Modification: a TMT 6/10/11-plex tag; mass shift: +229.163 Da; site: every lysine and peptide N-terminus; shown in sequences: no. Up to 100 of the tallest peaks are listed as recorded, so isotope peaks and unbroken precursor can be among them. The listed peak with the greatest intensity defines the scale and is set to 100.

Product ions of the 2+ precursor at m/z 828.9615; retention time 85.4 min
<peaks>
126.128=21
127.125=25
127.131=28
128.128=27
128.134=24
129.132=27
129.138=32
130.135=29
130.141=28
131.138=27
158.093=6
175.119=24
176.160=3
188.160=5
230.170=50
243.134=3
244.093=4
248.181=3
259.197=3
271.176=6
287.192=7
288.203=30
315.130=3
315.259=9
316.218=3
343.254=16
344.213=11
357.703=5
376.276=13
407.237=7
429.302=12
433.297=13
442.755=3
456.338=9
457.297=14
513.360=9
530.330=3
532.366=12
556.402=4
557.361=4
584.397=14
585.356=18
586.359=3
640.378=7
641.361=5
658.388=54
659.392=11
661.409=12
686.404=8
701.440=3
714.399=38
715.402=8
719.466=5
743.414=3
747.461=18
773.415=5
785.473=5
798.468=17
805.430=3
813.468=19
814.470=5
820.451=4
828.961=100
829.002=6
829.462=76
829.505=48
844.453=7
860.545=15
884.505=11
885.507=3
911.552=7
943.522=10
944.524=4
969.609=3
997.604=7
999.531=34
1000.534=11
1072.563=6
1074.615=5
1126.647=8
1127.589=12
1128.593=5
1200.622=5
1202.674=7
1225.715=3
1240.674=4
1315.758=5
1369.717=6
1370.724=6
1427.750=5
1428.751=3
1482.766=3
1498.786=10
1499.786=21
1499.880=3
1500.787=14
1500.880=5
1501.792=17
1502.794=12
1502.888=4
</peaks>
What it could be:
1. GGLQEVADQLELR, 0.99
Modified residues: only the fixed ones; Molecular formula: C68[13C]4H122N19[15N]O24; Theoretical neutral mass: 1655.9045 Da; Intensity explained: 70%; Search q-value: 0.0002; Protein: poly(A)-specific ribonuclease (Pop2, X2JCC3); Residues: 220-232; Protein's organism: Drosophila melanogaster; Measured neutral mass: 1655.908 Da; Residues whose order the peaks leave open: none
Peak identities: 126.128 [tag reporter], 127.125 [tag reporter], 127.131 [tag reporter], 128.128 [tag reporter], 128.134 [tag reporter], 129.132 [tag reporter], 129.138 [tag reporter], 130.135 [tag reporter], 130.141 [tag reporter], 131.138 [tag reporter], 158.093 [y1-NH3], 175.119 [y1], 230.170 [intact tag], 243.134 [LE internal], 244.093 [DQ internal], 259.197 [a1], 271.176 [y2-NH3], 287.192 [b1], 288.203 [y2], 315.130 [ADQ internal], 316.218 [a2], 344.213 [b2], 429.302 [a3], 457.297 [b3], 530.330 [y4], 557.361 [a4], 585.356 [b4], 586.359 [b4 13C], 640.378 [y5-H2O], 641.361 [y5-NH3], 658.388 [y5], 659.392 [y5 13C], 686.404 [a5], 714.399 [b5], 715.402 [b5 13C], 773.415 [y6], 785.473 [a6], 813.468 [b6], 814.470 [b6 13C], 820.451 [precursor-NH3 2+], 828.961 [precursor 2+], 829.462 [precursor 2+ 13C], 844.453 [y7], 884.505 [b7], 885.507 [b7 13C], 943.522 [y8], 944.524 [y8 13C], 999.531 [b8], 1000.534 [b8 13C], 1072.563 [y9], 1127.589 [b9], 1128.593 [b9 13C], 1200.622 [y10], 1240.674 [b10], 1369.717 [b11], 1370.724 [b11 13C]
Further peaks fit a co-eluting peptide: LLGAYLHEVGK (2+, m/z 829.51): 376.276 [y1], 433.297 [y2], 456.338 [b2], 513.360 [b3], 532.366 [y3], 584.397 [b4], 661.409 [y4], 747.461 [b5], 798.468 [y5], 860.545 [b6], 911.552 [y6], 997.604 [b7], 1074.615 [y7], 1126.647 [b8], 1202.674 [y9], 1225.715 [b9], 1315.758 [y10]

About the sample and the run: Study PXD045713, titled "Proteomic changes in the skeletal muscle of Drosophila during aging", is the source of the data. The biological material was derived from Drosophila melanogaster. Sample details: run type: fraction series; strain: w1118; material: thorax (skeletal muscle), male; mixed conditions: age 1 week and 8 weeks; fraction: 14. Cleavage enzyme: trypsin. Run on Orbitrap Fusion, fragmented with HCD.